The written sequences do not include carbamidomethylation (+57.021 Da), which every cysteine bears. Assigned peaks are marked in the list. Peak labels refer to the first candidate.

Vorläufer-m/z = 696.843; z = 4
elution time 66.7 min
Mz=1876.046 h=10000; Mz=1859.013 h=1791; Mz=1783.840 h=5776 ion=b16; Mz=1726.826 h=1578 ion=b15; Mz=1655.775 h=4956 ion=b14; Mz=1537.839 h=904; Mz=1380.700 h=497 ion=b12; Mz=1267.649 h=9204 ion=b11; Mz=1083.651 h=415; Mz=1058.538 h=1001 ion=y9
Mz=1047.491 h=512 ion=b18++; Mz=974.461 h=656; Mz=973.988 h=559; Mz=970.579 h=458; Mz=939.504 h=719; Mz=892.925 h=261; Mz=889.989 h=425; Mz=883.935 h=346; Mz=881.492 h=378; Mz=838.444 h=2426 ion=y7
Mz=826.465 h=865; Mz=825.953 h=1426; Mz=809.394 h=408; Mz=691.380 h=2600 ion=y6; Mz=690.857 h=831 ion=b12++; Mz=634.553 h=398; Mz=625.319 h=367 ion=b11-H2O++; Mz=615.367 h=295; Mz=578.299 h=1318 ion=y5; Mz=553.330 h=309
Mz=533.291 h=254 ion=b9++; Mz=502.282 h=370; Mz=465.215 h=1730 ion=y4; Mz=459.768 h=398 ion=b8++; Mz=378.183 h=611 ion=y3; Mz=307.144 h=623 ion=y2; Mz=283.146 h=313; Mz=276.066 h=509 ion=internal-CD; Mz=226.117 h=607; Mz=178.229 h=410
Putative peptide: TRPVVHLDFSDICDAGYFLISACK - 99%
PTMs: only the fixed ones; Explained intensity: 61%; Bond coverage: 13 of 23; Source protein: Serine-threonine kinase receptor-associated protein (wmd, Q9W1N4); Position in protein: 17-40; Taxon: Drosophila melanogaster; Neutral mass: 2783.343 Da; Termini: one end was not made by the enzyme

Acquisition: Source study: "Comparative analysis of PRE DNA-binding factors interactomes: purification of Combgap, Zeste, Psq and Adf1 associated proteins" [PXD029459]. The material is from Drosophila melanogaster. The sample: strain: S2 cells; material: nuclear extract; extract: immunoprecipitation eluate. The peptides come from proteins digested with trypsin. Spectra from Orbitrap Fusion Lumos.